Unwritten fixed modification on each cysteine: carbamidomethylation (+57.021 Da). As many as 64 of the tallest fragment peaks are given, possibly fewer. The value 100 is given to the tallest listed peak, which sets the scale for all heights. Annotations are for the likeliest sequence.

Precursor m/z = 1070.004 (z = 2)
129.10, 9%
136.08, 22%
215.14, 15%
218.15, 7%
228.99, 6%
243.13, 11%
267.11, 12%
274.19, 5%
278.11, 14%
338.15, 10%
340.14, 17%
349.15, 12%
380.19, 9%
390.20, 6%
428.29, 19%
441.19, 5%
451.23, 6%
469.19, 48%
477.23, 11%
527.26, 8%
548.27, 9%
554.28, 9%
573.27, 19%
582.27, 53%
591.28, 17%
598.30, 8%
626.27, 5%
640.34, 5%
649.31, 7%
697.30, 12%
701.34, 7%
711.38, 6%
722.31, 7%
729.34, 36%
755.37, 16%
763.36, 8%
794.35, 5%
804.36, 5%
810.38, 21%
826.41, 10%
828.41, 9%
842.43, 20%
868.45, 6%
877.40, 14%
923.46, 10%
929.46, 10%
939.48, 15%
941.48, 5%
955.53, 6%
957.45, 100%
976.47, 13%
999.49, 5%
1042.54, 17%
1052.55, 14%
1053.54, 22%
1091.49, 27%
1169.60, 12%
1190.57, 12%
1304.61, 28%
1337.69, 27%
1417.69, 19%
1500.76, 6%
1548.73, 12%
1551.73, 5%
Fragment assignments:
mz,ion
218.15,y2 +AK
390.20,y4 +GD
477.23,y5 +S
548.27,y6 +A
649.31,y7 +T
763.36,y8 +N
877.40,y9 +N
976.47,y10 +V
1091.49,y11 +D
1190.57,y12 +V
1304.61,y13 +N
1417.69,y14 +L
1548.73,y15 +M
243.13,b2 +EI
591.28,b5 +YNA
722.31,b6 +M
129.10,y1-H2O
573.27,b5-H2O
215.14,a2
349.15,YNA internal
136.08,imm. Y
Assignment: EIYNAMLNVDVNNTASGDAK - confident, 99%
PTMs: none; Molecular formula: C89H143N25O34S; Monoisotopic mass: 2137.9950 Da; Backbone bonds with an ion: 14 of 19; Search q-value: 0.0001; Residues whose order the peaks leave open: E1-I2, Y3-A5, G17-D18, A19-K20

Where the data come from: Protease: trypsin. The fragmentation method was HCD, and the measurements were made on Orbitrap Exploris 480.